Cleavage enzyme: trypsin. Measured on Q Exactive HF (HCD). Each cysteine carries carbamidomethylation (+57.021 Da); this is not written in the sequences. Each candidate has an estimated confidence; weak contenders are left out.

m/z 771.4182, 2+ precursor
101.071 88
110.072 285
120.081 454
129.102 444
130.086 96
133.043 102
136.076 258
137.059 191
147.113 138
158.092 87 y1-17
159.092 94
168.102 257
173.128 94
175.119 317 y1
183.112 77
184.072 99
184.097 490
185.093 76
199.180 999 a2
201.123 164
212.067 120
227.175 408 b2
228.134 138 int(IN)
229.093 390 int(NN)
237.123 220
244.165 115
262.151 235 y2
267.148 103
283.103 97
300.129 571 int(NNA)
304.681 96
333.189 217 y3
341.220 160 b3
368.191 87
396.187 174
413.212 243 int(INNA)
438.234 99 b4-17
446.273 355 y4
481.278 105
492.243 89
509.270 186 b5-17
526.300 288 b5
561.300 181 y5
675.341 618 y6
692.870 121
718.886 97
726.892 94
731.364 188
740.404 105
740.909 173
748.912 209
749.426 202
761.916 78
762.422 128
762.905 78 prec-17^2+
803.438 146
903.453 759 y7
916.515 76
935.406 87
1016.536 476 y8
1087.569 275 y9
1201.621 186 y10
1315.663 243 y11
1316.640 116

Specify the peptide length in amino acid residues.
A total of 13 residues.

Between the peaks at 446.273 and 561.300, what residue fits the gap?
Gap: 115.027 | Match: aspartate (D) | Residue mass: 115.027

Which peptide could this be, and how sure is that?
LINNAIK(+100.02)NDLASR
Reliability: confident
Close rivals: none